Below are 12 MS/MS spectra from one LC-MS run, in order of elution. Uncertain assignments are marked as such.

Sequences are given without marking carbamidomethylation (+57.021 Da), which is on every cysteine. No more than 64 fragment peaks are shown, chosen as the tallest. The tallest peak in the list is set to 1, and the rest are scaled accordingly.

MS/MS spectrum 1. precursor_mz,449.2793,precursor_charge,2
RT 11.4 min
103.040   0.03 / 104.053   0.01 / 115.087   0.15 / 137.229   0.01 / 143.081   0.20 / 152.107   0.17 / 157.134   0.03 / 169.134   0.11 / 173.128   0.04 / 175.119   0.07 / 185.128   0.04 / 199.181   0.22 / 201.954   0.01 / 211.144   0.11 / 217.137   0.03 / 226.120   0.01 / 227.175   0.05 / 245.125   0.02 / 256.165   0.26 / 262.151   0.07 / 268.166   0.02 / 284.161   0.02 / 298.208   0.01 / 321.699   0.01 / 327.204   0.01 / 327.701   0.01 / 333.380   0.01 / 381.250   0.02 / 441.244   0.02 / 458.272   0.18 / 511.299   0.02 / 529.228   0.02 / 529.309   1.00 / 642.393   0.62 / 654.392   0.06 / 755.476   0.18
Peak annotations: y1 (175.119) | y2 (262.151) | y3 (458.272) | y4 (529.309) | y5 (642.393) | y5²⁺ (321.699) | y6 (755.476) | b2 (143.081) | b3 (256.165) | y2-NH3 (245.125) | y3-NH3 (441.244) | y4-H2O (511.299) | a2 (115.087) | int(AL-CO) (157.134) | int(AL) (185.128) | int(LI-CO) (199.181) | int(LI) (227.175) | int(AK[Crotonyl]) (268.166) | int(K[Crotonyl]S) (284.161) | int(IAK[Crotonyl]) (381.250)
Top hit: AALIAK[Crotonyl]SR
Certainty: 99%
Mods: crotonylation on K6 | Formula: C40H72N12O11 | Error: -0.3 ppm | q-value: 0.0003 | Organism: Escherichia coli

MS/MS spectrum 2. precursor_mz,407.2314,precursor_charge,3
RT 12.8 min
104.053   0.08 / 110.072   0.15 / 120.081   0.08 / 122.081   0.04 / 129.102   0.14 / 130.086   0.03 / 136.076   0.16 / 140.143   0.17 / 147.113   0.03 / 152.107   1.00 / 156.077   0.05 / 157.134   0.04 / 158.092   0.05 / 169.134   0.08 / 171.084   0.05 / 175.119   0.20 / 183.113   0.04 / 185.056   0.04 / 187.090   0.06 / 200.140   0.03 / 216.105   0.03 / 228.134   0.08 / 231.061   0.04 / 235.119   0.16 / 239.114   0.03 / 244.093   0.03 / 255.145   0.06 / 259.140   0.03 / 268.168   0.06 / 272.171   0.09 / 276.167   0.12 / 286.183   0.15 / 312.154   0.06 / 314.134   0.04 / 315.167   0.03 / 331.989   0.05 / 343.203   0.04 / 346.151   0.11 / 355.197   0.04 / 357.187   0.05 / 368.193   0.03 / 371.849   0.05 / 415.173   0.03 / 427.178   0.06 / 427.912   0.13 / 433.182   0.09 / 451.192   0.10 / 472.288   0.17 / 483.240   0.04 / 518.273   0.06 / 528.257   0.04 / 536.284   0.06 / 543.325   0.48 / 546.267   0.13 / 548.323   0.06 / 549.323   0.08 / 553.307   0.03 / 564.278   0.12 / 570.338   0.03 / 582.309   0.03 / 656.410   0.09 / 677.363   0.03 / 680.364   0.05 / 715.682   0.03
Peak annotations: y1 (175.119) | y2 (276.167) | y3 (472.288) | y4 (543.325) | y5 (656.410) | b2 (235.119) | b4 (451.192) | b5 (564.278) | b6 (677.363) | y1-NH3 (158.092) | y2-NH3 (259.140) | y3-NH3²⁺ (228.134) | b3-H2O (346.151) | b4-H2O (433.182) | b5-H2O (546.267) | a5 (536.284) | int(PES) (314.134) | immonium H (110.072)
Top hit: HPESLLAK[Crotonyl]TR
Certainty: 99%
Mods: crotonylation on K8 | Formula: C54H90N16O16 | Error: +0.2 ppm | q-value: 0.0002 | Organism: Escherichia coli

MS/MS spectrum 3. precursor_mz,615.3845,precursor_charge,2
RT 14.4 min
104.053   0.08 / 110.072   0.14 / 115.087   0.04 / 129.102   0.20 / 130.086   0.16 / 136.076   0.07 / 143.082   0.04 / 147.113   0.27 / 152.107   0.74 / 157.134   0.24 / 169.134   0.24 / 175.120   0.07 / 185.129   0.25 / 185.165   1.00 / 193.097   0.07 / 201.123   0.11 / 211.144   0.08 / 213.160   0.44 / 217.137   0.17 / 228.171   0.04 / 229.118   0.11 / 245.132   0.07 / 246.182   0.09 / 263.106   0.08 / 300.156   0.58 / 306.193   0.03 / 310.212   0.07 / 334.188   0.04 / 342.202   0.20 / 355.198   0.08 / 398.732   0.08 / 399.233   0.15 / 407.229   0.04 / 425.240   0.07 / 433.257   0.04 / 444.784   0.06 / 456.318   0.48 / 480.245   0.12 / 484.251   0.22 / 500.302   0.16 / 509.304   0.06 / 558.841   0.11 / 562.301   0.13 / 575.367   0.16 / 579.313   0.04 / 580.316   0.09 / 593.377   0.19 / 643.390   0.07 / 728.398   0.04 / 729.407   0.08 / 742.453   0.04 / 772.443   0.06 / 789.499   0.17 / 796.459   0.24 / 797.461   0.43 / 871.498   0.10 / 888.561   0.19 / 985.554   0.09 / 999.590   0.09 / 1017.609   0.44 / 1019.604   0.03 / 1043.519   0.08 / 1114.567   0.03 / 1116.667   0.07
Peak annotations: y1 (147.113) | y2 (246.182) | y4 (456.318) | y5 (593.377) | y6 (789.499) | y7 (888.561) | y7²⁺ (444.784) | y8 (1017.609) | y8²⁺ (509.304) | y9 (1116.667) | y9²⁺ (558.841) | b2 (213.160) | b3 (342.202) | b7 (871.498) | y1-H2O (129.102) | y1-NH3 (130.086) | y2-H2O (228.171) | y8-H2O (999.590) | y8-H2O²⁺ (500.302) | a2 (185.165) | int(VE-CO) (201.123) | int(PL) (211.144) | int(VE) (229.118) | int(K[Crotonyl]H-CO) (306.193) | int(PLV) (310.212) | int(K[Crotonyl]H) (334.188) | int(EVK[Crotonyl]-H2O) (407.229) | int(EVK[Crotonyl]) (425.240) | int(VK[Crotonyl]H) (433.257) | int(EVK[Crotonyl]H) (562.301) | immonium H (110.072)
Top hit: IVEVK[Crotonyl]HPLVK
Certainty: 99%
Mods: crotonylation on K5 | Formula: C59H100N14O14 | Error: +0.1 ppm | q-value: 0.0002 | Organism: Escherichia coli

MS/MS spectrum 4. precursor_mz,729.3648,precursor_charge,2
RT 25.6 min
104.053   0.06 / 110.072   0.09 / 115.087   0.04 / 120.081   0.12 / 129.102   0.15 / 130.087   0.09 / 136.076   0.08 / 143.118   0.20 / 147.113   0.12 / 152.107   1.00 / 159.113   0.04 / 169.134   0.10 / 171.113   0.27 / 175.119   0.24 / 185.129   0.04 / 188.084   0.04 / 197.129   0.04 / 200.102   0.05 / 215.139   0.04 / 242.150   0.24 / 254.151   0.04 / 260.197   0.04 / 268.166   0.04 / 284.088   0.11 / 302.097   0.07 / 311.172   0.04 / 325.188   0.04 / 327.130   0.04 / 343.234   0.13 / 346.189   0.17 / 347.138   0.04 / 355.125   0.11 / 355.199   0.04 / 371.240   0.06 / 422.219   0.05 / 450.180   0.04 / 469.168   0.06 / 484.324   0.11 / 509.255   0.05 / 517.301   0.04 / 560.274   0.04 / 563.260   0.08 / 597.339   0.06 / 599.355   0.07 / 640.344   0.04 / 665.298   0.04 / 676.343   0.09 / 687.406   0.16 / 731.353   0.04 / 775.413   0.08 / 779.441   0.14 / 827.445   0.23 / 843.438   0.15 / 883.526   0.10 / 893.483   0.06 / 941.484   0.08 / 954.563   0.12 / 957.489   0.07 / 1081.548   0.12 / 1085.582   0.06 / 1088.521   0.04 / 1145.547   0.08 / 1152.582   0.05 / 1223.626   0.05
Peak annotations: y1 (175.119) | y2 (371.240) | y3 (484.324) | y4 (599.355) | y6 (827.445) | y7 (941.484) | y8 (1088.521) | y9 (1145.547) | b2 (171.113) | b3 (242.150) | y9-CH4SO (1081.548) | y10-CH4SO (1152.582) | y11-CH4SO (1223.626) | a2 (143.118) | int(AAG) (200.102) | int(AAGM[Oxidation]) (347.138) | immonium M (104.053)
Top hit: AVAAGM[Oxidation]NPMDLK[Crotonyl]R
Certainty: 50%
Other candidates: AVAAGMNPM[Oxidation]DLK[Crotonyl]R, probability 50%
Positional isomers that this scan does not fully resolve.
Organism: Escherichia coli

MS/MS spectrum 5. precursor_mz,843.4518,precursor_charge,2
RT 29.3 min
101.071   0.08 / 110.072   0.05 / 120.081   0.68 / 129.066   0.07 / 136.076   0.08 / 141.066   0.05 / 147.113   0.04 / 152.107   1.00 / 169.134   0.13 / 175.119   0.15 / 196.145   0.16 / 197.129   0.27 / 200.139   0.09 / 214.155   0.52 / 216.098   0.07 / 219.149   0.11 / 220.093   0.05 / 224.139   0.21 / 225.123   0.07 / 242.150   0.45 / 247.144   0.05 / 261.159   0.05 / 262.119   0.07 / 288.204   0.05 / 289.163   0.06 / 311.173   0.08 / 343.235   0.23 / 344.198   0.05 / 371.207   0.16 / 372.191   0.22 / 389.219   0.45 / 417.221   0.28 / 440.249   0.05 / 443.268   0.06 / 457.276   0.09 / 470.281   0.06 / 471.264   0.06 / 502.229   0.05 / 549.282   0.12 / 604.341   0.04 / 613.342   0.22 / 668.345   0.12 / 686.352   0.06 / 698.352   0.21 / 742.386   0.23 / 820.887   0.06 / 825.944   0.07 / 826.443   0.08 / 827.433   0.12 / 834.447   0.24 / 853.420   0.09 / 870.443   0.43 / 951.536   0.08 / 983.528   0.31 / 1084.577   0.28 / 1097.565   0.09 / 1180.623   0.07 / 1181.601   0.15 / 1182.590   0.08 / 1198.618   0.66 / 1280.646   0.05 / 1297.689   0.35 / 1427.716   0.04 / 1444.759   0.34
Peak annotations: y1 (175.119) | y2 (289.163) | y4 (417.221) | y5 (613.342) | y6 (742.386) | y7 (870.443) | y8 (983.528) | y9 (1084.577) | y10 (1198.618) | y11 (1297.689) | y12 (1444.759) | b2 (242.150) | b3 (389.219) | y7-NH3 (853.420) | y10-NH3 (1181.601) | b2-H2O (224.139) | b2-NH3 (225.123) | b3-H2O (371.207) | b3-NH3 (372.191) | b4-H2O (470.281) | b4-NH3 (471.264) | b6-NH3 (686.352) | a1 (101.071) | a2 (214.155) | prec-H2O²⁺ (834.447) | int(GA) (129.066) | int(NT) (216.098) | int(FV-CO) (219.149) | int(FV) (247.144) | int(LF) (261.159) | immonium F (120.081)
Top hit: QLFVNTLQEK[Crotonyl]GANR
Certainty: 99%
Mods: crotonylation on K10 | Formula: C74H120N22O23 | Error: -0.4 ppm | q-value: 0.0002 | Organism: Escherichia coli

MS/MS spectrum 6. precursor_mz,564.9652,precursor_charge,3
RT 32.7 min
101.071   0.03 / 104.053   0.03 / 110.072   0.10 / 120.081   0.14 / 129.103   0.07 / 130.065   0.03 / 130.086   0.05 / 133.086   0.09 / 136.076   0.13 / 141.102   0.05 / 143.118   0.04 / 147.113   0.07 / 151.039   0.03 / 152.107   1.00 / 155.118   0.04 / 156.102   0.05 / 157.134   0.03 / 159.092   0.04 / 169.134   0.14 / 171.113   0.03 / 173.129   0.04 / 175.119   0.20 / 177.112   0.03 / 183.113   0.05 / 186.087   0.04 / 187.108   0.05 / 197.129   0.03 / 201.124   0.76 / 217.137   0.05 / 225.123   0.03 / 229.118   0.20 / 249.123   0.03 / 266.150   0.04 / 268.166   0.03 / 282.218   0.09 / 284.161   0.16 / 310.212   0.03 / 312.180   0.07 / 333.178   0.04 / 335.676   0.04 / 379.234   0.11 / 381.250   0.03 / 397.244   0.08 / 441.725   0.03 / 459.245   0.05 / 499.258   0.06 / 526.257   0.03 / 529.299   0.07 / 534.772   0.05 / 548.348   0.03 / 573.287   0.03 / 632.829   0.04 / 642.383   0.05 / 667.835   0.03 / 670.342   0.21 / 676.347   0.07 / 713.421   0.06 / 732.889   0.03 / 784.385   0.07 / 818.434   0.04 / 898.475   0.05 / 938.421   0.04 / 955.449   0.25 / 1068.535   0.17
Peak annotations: y1 (175.119) | y2 (312.180) | y3 (459.245) | y4 (573.287) | y5 (670.342) | y5²⁺ (335.676) | y6 (784.385) | y8 (955.449) | y9 (1068.535) | y9²⁺ (534.772) | y10²⁺ (632.829) | y11²⁺ (676.347) | y12²⁺ (732.889) | b2 (229.118) | y8-NH3 (938.421) | y9-NH3²⁺ (526.257) | y11-NH3²⁺ (667.835) | a2 (201.124) | int(LG-CO) (143.118) | int(LG) (171.113) | int(SK[Crotonyl]-H2O) (266.150) | int(K[Crotonyl]L-CO) (282.218) | int(SK[Crotonyl]) (284.161) | int(K[Crotonyl]L) (310.212) | int(ISK[Crotonyl]-H2O) (379.234) | int(ISK[Crotonyl]) (397.244) | immonium H (110.072) | immonium F (120.081)
Top hit: DIISK[Crotonyl]LGNNPNFHR
Certainty: 99%
Mods: crotonylation on K5 | Formula: C75H117N23O22 | Error: -0.3 ppm | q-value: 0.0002 | Organism: Escherichia coli

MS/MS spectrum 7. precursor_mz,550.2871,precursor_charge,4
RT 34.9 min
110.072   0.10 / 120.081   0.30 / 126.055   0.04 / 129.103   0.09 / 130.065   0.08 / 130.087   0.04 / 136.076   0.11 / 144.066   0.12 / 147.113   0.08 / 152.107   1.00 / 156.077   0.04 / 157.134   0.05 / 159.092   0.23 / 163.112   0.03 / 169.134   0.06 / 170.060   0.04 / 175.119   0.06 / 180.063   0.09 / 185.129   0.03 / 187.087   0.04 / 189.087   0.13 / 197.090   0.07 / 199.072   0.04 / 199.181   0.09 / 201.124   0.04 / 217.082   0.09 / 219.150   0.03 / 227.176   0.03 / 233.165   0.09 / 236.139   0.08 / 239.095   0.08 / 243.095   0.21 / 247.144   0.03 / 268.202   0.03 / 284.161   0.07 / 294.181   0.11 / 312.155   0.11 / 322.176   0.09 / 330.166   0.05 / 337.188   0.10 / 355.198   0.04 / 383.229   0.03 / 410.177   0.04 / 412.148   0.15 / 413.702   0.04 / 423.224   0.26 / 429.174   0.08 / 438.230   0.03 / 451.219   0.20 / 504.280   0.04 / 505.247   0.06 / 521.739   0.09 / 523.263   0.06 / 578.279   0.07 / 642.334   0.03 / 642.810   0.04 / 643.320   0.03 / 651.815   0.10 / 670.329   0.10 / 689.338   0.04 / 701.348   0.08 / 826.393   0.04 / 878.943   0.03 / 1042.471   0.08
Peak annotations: y1 (147.113) | y2 (294.181) | y4 (438.230) | y6 (689.338) | y7 (826.393) | y7²⁺ (413.702) | y9 (1042.471) | y9²⁺ (521.739) | y10²⁺ (578.279) | y11²⁺ (651.815) | y12²⁺ (701.348) | b2 (217.082) | b3 (330.166) | y1-H2O (129.103) | y1-NH3 (130.087) | y11-H2O²⁺ (642.810) | b2-H2O (199.072) | b3-H2O (312.155) | a2 (189.087) | int(ASK[Crotonyl]-H2O) (337.188) | int(ASK[Crotonyl]) (355.198) | int(SK[Crotonyl]V) (383.229) | immonium H (110.072) | immonium F (120.081)
Top hit: DTLIASK[Crotonyl]VFITDHNHGSFK
Certainty: 99%
Mods: crotonylation on K7 | Formula: C100H152N26O30 | Error: +1.1 ppm | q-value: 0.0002 | Organism: Escherichia coli

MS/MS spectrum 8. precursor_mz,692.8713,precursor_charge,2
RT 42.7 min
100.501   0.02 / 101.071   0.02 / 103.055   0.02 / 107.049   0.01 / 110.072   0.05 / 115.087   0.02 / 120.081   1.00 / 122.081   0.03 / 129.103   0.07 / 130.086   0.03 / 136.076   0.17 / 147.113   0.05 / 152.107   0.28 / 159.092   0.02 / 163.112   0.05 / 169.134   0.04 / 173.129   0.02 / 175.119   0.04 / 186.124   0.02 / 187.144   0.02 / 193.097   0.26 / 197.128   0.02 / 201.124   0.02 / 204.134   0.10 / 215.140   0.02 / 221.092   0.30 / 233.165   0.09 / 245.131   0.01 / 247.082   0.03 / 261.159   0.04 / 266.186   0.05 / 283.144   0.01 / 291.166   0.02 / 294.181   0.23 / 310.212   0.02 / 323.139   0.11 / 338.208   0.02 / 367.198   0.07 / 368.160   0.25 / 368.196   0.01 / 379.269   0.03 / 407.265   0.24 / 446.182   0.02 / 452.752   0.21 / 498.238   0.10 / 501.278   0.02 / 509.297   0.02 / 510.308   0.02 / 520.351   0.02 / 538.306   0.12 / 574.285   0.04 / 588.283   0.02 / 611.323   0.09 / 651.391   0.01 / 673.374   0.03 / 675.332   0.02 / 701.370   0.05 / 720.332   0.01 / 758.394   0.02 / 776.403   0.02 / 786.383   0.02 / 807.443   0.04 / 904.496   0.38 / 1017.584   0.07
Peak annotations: y1 (147.113) | y2 (204.134) | y3 (367.198) | y4 (498.238) | y5 (611.323) | y6 (807.443) | y7 (904.496) | y7²⁺ (452.752) | y8 (1017.584) | y8²⁺ (509.297) | b2 (221.092) | b3 (368.160) | y1-H2O (129.103) | y1-NH3 (130.086) | y2-H2O (186.124) | a2 (193.097) | int(FL-CO) (233.165) | int(IM) (245.131) | int(FL) (261.159) | int(PK[Crotonyl]-CO) (266.186) | int(PK[Crotonyl]) (294.181) | int(K[Crotonyl]I) (310.212) | int(LPK[Crotonyl]) (407.265) | int(LPK[Crotonyl]I) (520.351) | int(PK[Crotonyl]IM) (538.306) | int(PK[Crotonyl]IMY) (701.370) | int(PK[Crotonyl]IMYG) (758.394) | immonium F (120.081) | immonium Y (136.076)
Top hit: GYFLPK[Crotonyl]IMYGK
Certainty: 99%
Mods: crotonylation on K6 | Formula: C69H101N13O15S | Error: +1.4 ppm | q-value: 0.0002 | Organism: Escherichia coli

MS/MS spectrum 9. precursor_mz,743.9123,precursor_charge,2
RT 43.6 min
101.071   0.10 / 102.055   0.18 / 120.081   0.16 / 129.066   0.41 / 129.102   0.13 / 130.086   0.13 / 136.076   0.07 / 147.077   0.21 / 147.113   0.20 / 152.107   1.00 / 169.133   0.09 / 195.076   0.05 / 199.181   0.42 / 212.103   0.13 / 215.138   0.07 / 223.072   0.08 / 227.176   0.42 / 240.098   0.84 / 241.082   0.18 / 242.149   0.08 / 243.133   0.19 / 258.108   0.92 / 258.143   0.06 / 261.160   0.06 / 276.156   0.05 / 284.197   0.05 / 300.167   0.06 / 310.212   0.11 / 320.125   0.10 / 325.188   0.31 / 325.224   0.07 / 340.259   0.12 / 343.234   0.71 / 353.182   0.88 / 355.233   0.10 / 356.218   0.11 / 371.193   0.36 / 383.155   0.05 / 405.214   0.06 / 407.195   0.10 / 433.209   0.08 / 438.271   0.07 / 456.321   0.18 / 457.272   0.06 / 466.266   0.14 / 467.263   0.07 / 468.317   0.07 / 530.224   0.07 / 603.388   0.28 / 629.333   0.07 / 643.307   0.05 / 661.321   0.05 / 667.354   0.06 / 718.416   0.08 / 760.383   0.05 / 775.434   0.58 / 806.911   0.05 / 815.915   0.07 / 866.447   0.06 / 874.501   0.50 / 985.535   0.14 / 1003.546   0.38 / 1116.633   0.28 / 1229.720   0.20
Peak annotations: y1 (147.113) | y2 (343.234) | y3 (456.321) | y4 (603.388) | y5 (718.416) | y6 (775.434) | y7 (874.501) | y8 (1003.546) | y9 (1116.633) | y10 (1229.720) | b2 (258.108) | b3 (371.193) | y1-H2O (129.102) | y1-NH3 (130.086) | y2-H2O (325.224) | y8-H2O (985.535) | b2-H2O (240.098) | b2-NH3 (241.082) | b3-H2O (353.182) | b4-H2O (466.266) | a1 (102.055) | int(LL-CO) (199.181) | int(LE-CO) (215.138) | int(LL) (227.176) | int(QL) (242.149) | int(LE) (243.133) | int(FL) (261.160) | int(LK[Crotonyl]) (310.212) | int(GDF) (320.125) | int(QLL) (355.233) | int(LLE) (356.218) | int(GDFL) (433.209) | immonium Q (101.071) | immonium F (120.081)
Top hit: EQLLEVGDFLK[Crotonyl]K
Certainty: 99%
Mods: crotonylation on K11 | Formula: C69H111N15O21 | Error: +1.4 ppm | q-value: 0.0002 | Organism: Escherichia coli

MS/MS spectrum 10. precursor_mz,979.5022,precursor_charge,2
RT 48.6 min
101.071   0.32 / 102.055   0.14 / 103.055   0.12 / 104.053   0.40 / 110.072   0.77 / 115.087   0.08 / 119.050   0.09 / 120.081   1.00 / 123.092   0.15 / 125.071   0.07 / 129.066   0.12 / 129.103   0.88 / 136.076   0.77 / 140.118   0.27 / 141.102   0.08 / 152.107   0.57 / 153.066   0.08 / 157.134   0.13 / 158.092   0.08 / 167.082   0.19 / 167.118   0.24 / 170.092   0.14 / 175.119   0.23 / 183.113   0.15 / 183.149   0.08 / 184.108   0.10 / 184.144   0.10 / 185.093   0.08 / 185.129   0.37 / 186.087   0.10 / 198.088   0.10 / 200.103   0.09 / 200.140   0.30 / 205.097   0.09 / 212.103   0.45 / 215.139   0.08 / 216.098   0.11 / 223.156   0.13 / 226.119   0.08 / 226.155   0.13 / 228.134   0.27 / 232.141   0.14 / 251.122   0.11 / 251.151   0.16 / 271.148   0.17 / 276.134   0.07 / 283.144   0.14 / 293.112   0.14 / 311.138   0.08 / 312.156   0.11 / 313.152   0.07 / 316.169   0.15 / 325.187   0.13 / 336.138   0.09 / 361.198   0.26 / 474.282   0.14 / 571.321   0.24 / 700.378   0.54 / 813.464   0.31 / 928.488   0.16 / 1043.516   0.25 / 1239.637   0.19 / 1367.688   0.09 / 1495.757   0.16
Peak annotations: y1 (175.119) | y2 (361.198) | y3 (474.282) | y5 (700.378) | y6 (813.464) | y7 (928.488) | y8 (1043.516) | y9 (1239.637) | y10 (1367.688) | y12 (1495.757) | b2 (185.129) | b3 (316.169) | y1-NH3 (158.092) | b2-H2O (167.118) | a2 (157.134) | int(FGA) (276.134) | int(MFG) (336.138) | immonium Q (101.071) | immonium E (102.055) | immonium M (104.053) | immonium F (120.081)
Top hit: LAMFGAQK[Crotonyl]DDLPEIWR
Certainty: 90%
Mods: crotonylation on K8 | Formula: C90H136N22O25S | Error: +6.7 ppm | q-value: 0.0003 | Organism: Escherichia coli

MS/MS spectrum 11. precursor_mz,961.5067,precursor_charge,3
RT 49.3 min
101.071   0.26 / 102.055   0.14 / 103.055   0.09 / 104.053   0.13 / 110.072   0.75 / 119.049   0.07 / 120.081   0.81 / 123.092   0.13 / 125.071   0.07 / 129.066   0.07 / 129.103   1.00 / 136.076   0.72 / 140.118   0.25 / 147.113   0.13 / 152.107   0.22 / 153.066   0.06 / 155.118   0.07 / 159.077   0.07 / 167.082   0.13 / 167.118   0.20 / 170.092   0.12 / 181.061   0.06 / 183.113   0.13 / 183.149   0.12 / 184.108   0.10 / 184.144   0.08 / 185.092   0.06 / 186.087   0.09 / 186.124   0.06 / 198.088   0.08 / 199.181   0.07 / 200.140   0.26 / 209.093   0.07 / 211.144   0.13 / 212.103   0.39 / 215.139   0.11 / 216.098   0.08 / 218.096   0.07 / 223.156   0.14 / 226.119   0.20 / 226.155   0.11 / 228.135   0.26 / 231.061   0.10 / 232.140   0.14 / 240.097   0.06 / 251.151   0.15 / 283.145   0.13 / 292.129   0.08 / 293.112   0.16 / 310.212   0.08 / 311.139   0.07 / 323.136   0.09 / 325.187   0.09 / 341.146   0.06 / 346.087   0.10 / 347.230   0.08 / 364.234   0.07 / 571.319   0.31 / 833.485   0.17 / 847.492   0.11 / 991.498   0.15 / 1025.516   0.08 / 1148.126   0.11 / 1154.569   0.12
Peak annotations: y1 (147.113) | y3 (347.230) | y7 (833.485) | y14²⁺ (847.492) | y19²⁺ (1148.126) | b2 (231.061) | b3 (346.087) | b17²⁺ (1025.516) | y1-H2O (129.103) | int(PLV) (310.212) | immonium E (102.055) | immonium H (110.072) | immonium F (120.081) | immonium Y (136.076)
Top hit: DDDNKPLVYEPGLHFK[Crotonyl]IPFIETVK
Certainty: 80%
Other candidates: DDDNK[Crotonyl]PLVYEPGLHFKIPFIETVK, probability 5%
Positional isomers that this scan does not fully resolve.
Organism: Escherichia coli

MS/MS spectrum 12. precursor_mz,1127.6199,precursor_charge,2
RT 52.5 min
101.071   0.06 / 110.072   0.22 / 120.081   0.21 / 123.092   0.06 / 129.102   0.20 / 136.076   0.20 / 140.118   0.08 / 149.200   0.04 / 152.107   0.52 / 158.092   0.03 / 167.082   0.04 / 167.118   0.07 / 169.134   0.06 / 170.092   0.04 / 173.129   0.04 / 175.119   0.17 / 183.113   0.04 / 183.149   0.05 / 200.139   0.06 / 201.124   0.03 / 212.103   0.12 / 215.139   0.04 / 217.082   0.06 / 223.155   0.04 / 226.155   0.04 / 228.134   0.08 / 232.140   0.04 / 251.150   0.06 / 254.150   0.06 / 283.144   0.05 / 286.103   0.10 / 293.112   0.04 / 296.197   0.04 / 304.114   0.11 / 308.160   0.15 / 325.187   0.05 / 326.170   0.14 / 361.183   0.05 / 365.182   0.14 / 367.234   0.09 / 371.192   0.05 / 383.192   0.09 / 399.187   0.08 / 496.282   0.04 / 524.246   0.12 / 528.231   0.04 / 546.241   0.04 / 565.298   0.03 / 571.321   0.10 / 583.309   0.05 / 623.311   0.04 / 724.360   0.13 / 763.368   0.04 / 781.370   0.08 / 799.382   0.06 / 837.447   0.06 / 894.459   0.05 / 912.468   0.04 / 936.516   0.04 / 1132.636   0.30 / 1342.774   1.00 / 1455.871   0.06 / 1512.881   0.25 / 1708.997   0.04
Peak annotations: y1 (175.119) | y3 (361.183) | y4 (524.246) | y5 (623.311) | y6 (724.360) | y7 (837.447) | y8 (936.516) | y10 (1132.636) | y12 (1342.774) | y14 (1512.881) | y15 (1708.997) | b2 (217.082) | b3 (304.114) | b5 (546.241) | b7 (799.382) | b8 (912.468) | y1-NH3 (158.092) | b3-H2O (286.103) | b4-H2O (399.187) | b5-H2O (528.231) | b7-H2O (781.370) | b8-H2O (894.459) | int(SI-CO) (173.129) | int(SI-H2O) (183.113) | int(SI) (201.124) | int(IT) (215.139) | int(K[Crotonyl]G-CO) (226.155) | int(K[Crotonyl]G) (254.150) | int(PVV) (296.197) | int(EK[Crotonyl]-H2O) (308.160) | int(EK[Crotonyl]) (326.170) | int(EK[Crotonyl]G-H2O) (365.182) | int(K[Crotonyl]GL) (367.234) | int(EK[Crotonyl]G) (383.192) | immonium Y (136.076)
Top hit: TDSIEK[Crotonyl]GLPIPVVITVYADR
Certainty: 99%
Mods: crotonylation on K6 | Formula: C103H168N24O32 | Error: -0.2 ppm | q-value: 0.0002 | Organism: Escherichia coli

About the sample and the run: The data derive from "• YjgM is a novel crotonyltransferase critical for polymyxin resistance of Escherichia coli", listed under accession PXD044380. The sample was obtained from Escherichia coli. Recorded for this sample: material: whole-cell protein; genotype: wild type; extract: crotonyl-lysine peptide enrichment. Digested with trypsin. The fragmentation method was HCD, and the measurements were made on Q Exactive.